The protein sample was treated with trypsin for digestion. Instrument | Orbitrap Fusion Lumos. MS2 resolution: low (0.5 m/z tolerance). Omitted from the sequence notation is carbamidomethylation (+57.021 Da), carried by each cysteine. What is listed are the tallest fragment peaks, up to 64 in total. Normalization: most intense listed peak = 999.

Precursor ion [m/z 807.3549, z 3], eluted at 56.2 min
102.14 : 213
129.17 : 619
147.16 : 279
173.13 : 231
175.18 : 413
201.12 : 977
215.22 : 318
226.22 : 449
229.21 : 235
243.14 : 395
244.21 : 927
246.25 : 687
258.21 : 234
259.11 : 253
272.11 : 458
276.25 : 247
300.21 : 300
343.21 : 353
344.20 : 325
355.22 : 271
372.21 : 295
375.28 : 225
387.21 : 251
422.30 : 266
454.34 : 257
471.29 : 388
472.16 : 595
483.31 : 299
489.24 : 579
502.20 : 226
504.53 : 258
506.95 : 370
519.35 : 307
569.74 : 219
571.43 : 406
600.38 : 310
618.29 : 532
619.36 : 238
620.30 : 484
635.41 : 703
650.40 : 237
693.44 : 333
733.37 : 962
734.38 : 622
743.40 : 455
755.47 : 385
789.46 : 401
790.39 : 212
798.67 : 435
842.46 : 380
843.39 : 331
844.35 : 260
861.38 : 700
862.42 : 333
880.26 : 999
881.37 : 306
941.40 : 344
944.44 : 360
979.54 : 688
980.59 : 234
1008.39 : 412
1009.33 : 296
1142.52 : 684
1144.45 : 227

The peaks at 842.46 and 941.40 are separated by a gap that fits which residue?
With a residue mass of 99.07, valine (V) matches the gap of 98.94.

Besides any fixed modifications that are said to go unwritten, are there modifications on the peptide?
Yes. Modification(s): oxidation on M14.

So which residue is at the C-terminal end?
It is arginine (R).

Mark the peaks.
175.18: y1
246.25: y2
375.28: y3
489.24: y4
618.29: y5
733.37: y6
861.38: y7
1008.39: y8
243.14: b2
372.21: b3
743.40: b6
842.46: b7
941.40: b8
571.43: b10++
229.21: y2-NH3
483.31: b4-NH3
215.22: a2
619.36: y5 isotope
862.42: y7 isotope
1009.33: y8 isotope

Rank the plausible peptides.
- LEEQNEVVAEAAEM[Oxidation]QDENEAR 99%